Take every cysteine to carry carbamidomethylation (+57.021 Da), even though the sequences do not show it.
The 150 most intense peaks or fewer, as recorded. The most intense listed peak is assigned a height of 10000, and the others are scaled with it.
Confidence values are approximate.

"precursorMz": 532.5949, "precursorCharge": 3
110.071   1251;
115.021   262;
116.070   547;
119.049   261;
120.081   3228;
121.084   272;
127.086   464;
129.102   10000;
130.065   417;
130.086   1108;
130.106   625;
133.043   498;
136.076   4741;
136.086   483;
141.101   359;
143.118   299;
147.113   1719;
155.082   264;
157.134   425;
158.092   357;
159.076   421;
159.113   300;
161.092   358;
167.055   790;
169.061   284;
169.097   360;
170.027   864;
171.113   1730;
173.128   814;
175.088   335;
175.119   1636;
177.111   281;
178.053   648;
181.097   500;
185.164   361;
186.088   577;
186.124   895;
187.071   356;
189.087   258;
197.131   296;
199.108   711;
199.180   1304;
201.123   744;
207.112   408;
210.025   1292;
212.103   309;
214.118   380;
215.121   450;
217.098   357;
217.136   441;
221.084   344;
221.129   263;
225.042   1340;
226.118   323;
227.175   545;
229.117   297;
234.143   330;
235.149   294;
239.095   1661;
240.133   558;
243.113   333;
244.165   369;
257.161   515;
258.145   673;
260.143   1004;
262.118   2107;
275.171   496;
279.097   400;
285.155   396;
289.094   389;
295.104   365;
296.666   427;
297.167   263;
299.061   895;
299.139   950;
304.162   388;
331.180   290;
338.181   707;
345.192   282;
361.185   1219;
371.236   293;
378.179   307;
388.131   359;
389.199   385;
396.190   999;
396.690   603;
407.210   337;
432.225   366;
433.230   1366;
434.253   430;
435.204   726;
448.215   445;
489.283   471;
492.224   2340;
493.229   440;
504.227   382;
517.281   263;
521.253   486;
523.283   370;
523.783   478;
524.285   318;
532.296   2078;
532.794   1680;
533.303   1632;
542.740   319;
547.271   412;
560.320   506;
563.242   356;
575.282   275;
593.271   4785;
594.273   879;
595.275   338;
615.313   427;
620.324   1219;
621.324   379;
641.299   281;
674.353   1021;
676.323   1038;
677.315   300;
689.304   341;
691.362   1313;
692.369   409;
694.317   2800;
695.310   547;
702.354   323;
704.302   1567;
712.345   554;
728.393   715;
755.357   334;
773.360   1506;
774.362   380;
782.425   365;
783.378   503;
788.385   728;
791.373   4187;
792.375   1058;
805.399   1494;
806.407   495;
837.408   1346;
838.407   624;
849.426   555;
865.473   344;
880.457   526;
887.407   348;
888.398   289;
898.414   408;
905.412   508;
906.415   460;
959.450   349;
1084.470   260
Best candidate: MKFNVANPTTGCQK
Match probability: 0.99
Other possibilities: none close
PTMs: only the fixed ones
Cleavages seen: 12 of 13
Precursor neutral mass: 1594.763 Da
Peak identities: 120.081 -> imm. F | 121.084 -> imm. F 13C | 129.102 -> y1-H2O | 130.086 -> y1-NH3 | 130.106 -> y1-H2O 13C | 133.043 -> imm. C(cam) | 147.113 -> y1 | 243.113 -> b2-NH3 | 257.161 -> y2-H2O | 258.145 -> y2-NH3 | 260.143 -> b2 | 275.171 -> y2 | 285.155 -> internal NVA | 361.185 -> internal FNV | 389.199 -> b3-H2O | 396.190 -> y7++ | 396.690 -> y7++ 13C | 407.210 -> b3 | 432.225 -> internal FNVA | 435.204 -> y3 | 489.283 -> internal KFNV | 492.224 -> y4 | 493.229 -> y4 13C | 504.227 -> b4-NH3 | 521.253 -> b4 | 593.271 -> y5 | 594.273 -> y5 13C | 595.275 -> y5 13C2 | 620.324 -> b5 | 621.324 -> b5 13C | 691.362 -> b6 | 692.369 -> b6 13C | 694.317 -> y6 | 773.360 -> y7-H2O | 774.362 -> y7-H2O 13C | 788.385 -> b7-NH3 | 791.373 -> y7 | 792.375 -> y7 13C | 805.399 -> b7 | 806.407 -> b7 13C | 887.407 -> y8-H2O | 888.398 -> y8-NH3 | 905.412 -> y8 | 906.415 -> y8 13C

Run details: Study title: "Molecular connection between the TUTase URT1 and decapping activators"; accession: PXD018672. The sample was sourced from Arabidopsis thaliana. Peptides were generated by digestion with trypsin.